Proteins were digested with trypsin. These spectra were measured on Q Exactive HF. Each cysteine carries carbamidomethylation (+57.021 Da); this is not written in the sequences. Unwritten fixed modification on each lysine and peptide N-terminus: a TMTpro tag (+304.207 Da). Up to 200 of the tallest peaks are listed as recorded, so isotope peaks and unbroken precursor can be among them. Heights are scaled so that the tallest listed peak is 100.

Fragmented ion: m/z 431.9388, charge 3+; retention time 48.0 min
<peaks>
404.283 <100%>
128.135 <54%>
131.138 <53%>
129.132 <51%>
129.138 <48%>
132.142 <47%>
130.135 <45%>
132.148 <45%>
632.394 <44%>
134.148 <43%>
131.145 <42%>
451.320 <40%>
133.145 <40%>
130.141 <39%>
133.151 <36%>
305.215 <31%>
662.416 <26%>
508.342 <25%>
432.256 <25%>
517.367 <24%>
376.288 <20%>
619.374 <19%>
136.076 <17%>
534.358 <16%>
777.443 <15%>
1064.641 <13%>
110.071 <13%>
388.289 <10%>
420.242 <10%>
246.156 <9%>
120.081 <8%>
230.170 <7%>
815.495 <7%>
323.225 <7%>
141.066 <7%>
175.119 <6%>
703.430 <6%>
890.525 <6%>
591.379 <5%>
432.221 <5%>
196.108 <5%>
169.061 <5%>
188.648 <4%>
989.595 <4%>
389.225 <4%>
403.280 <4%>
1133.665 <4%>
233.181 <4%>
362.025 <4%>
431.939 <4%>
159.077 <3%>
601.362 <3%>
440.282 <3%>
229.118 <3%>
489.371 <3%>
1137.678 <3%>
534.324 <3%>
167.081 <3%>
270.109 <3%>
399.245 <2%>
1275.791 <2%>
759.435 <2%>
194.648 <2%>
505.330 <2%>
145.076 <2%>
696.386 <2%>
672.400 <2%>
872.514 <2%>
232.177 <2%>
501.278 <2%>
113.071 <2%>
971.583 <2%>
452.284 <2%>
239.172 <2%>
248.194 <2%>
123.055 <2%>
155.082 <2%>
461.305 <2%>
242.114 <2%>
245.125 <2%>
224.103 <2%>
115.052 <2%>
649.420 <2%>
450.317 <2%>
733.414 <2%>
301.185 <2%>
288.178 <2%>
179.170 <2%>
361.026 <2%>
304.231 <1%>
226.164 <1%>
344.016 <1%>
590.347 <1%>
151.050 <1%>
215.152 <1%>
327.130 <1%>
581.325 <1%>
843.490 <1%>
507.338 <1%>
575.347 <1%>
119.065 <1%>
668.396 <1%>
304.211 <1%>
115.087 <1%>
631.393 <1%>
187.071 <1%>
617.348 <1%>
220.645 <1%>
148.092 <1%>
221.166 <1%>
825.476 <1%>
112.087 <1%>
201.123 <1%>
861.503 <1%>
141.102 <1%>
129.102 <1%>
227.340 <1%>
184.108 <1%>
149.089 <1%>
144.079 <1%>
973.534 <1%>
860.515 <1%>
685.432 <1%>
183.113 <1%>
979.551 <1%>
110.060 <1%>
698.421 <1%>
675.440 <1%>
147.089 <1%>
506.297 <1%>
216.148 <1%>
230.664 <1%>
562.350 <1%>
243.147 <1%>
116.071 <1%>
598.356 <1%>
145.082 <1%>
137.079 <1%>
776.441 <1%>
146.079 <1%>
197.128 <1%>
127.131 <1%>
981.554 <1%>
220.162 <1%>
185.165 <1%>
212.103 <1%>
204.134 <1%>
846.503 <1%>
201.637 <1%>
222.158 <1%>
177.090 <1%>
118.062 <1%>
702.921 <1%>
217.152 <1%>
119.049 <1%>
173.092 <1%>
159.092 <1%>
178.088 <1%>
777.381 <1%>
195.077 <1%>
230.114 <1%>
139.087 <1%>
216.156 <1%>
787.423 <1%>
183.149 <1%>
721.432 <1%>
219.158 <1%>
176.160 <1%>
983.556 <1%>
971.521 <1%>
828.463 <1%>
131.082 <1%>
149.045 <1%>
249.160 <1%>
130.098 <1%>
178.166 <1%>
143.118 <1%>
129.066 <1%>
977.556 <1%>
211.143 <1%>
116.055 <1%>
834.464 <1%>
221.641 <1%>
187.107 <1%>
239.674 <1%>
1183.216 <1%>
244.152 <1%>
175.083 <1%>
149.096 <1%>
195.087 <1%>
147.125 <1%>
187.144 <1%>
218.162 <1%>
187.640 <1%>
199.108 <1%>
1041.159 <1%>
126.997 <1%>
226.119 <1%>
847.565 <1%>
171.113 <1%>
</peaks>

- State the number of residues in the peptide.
  Peptide length = 7 residues.

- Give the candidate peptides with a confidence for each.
  VIDAT(-h2o)GK (strong)

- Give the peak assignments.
  113.07 (internal T(-h2o)G-CO); 123.06 (internal T(-h2o)G-H2O); 127.13 (reporter); 128.14 (reporter); 129.13 (reporter); 129.14 (reporter); 130.14 (reporter); 130.14 (reporter); 131.14 (reporter); 131.15 (reporter); 132.14 (reporter); 132.15 (reporter); 133.15 (reporter); 133.15 (reporter); 134.15 (reporter); 141.07 (internal T(-h2o)G); 155.08 (internal AT(-h2o)); 159.08 (internal DA-CO); 187.07 (internal DA); 201.12 (internal ID-CO); 212.10 (internal AT(-h2o)G); 226.16 (y1++); 229.12 (internal ID); 270.11 (internal DAT(-h2o)); 305.22 (intact tag); 327.13 (internal DAT(-h2o)G); 376.29 (a1+); 389.23 (y5++); 404.28 (b1+); 431.94 (prec+++); 451.32 (y1+); 489.37 (a2+); 508.34 (y2+); 517.37 (b2+); 591.38 (y3+); 632.39 (b3+); 662.42 (y4+); 675.44 (a4+); 703.43 (b4+); 759.44 (y5-H2O+); 777.44 (y5+); 815.50 (a6+); 825.48 (b6-H2O+); 843.49 (b6+); 872.51 (y6-H2O+); 890.53 (y6+)